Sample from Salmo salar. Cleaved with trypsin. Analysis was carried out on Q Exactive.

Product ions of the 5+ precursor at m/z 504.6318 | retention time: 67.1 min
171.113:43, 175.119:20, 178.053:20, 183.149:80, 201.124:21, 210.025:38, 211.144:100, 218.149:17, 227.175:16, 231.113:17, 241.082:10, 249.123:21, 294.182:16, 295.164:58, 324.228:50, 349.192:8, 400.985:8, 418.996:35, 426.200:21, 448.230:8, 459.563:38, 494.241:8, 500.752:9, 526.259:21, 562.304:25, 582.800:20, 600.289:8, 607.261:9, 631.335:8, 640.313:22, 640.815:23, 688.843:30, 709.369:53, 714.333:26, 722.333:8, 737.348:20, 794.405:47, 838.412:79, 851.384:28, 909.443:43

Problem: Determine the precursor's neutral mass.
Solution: The calculation (m/z − 1.00728) × 5 returns 2518.123 Da.

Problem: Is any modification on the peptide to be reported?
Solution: No reportable modification.

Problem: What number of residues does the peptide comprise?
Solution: 21 residues.

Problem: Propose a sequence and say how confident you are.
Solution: MKFSDEEEFPDLSLHNNHMAK [0.99]

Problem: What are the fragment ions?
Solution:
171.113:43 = unassigned, 175.119:20 = unassigned, 178.053:20 = unassigned, 183.149:80 = unassigned, 201.124:21 = y2-NH3, 210.025:38 = unassigned, 211.144:100 = unassigned, 218.149:17 = y2, 227.175:16 = unassigned, 231.113:17 = unassigned, 241.082:10 = unassigned, 249.123:21 = unassigned, 294.182:16 = unassigned, 295.164:58 = unassigned, 324.228:50 = unassigned, 349.192:8 = y3, 400.985:8 = unassigned, 418.996:35 = unassigned, 426.200:21 = y7 2+, 448.230:8 = unassigned, 459.563:38 = y12 3+, 494.241:8 = b4, 500.752:9 = unassigned, 526.259:21 = y9 2+, 562.304:25 = unassigned, 582.800:20 = y10 2+, 600.289:8 = y5, 607.261:9 = unassigned, 631.335:8 = unassigned, 640.313:22 = y11 2+, 640.815:23 = y11 2+ isotope, 688.843:30 = y12 2+, 709.369:53 = unassigned, 714.333:26 = y6, 722.333:8 = unassigned, 737.348:20 = unassigned, 794.405:47 = unassigned, 838.412:79 = unassigned, 851.384:28 = y7, 909.443:43 = unassigned

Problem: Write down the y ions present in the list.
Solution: y2, y3, y5, y6, y7, y9, y10, y11 and y12.